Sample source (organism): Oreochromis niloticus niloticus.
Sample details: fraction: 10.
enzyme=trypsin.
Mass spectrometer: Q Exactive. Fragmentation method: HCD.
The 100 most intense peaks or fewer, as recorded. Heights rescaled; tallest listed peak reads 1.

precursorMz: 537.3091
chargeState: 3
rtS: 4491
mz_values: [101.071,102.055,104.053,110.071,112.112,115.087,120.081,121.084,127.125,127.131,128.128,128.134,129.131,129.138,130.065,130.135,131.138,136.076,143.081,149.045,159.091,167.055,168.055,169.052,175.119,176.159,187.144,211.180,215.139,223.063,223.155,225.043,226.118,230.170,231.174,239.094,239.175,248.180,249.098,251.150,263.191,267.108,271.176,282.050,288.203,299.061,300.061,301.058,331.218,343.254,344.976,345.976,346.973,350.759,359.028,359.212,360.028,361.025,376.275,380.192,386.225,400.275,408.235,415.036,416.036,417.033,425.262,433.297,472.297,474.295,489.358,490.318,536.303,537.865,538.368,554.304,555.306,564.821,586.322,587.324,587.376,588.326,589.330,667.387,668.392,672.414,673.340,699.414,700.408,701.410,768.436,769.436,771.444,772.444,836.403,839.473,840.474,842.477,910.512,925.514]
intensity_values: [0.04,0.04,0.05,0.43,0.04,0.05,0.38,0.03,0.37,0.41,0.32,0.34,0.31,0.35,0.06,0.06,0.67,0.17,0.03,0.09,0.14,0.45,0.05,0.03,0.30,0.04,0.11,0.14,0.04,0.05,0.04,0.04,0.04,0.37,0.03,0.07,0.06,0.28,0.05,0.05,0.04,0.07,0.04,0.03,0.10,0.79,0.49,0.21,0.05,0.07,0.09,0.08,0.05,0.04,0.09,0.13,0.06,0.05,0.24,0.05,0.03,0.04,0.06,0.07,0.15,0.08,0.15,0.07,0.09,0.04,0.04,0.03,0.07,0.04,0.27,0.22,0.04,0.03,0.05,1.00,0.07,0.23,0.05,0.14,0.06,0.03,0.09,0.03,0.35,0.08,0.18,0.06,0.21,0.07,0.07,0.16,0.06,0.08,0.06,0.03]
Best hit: (tmt)-EIDIAATLEHLR (tentative); else (tmt)-EIDIAATLEHIR (tentative)
Leucine and isoleucine cannot be told apart here.
Peaks accounted for (best match):
b3: 587.324
tag reporter: 131.138
H immonium: 110.071
tag reporter: 127.131
tag reporter: 127.125
cleaved tag: 230.170
b4: 700.408
tag reporter: 129.138
tag reporter: 128.134
tag reporter: 128.128
tag reporter: 129.131
y1: 175.119
b3 13C: 588.326
y4: 554.304
b5: 771.444
y6: 768.436
y7: 839.473
y3: 425.262
y5: 667.387
b1: 359.212
y2: 288.203
b2: 472.297
b6: 842.477
b4 13C: 701.410
b5 13C: 772.444
y6 13C: 769.436
y7 13C: 840.474
y8: 910.512
tag reporter: 130.135
y5 13C: 668.392
y3-NH3: 408.235
int LEH: 380.192
a1: 331.218
b3 13C2: 589.330
y4 13C: 555.306
y2-NH3: 271.176
E immonium: 102.055
a4: 672.414
b7-H2O: 925.514
cleaved tag 13C: 231.174